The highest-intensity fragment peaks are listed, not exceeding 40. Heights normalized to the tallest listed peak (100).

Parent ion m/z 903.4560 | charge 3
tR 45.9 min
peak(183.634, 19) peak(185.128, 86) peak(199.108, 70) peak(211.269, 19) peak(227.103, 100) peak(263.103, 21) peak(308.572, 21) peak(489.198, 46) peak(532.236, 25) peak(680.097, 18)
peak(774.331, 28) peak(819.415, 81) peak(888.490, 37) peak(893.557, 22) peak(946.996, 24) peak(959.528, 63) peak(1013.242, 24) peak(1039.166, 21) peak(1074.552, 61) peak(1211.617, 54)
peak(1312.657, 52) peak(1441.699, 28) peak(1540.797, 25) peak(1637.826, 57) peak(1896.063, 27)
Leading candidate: AILPEFDAVDPVETHDASTNALINR
Reliability: fairly high
Formula: C118H186N32O41
Calculated monoisotopic mass: 2707.3453 Da
Bonds covered: 8 of 24
From protein: Glucose-6-phosphate isomerase (pgi, Q8KDQ7)
Location: 516-540
Precursor neutral mass: 2707.346 Da
Order taken from the database: A1-I2, L3-D10, P11-V12, S18-R25
Fragment assignments: 888.490 = y8, 959.528 = y9, 1074.552 = y10, 1211.617 = y11, 1312.657 = y12, 1441.699 = y13, 1637.826 = y15, 819.415 = y15 2+, 185.128 = b2, 199.108 = internal-PE-CO, 227.103 = internal-PE, 263.103 = internal-FD, 489.198 = internal-PEFD

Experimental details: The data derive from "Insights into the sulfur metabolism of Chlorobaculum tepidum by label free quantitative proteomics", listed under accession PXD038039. The analysed material came from Chlorobaculum tepidum TLS. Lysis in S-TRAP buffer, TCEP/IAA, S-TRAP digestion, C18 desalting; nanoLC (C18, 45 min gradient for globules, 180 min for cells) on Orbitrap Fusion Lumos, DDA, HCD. Experimental condition: material: extracellular sulfur globules; time: 20 hours post incubation. The enzyme used for digestion was trypsin. Note that fragmentation was by HCD.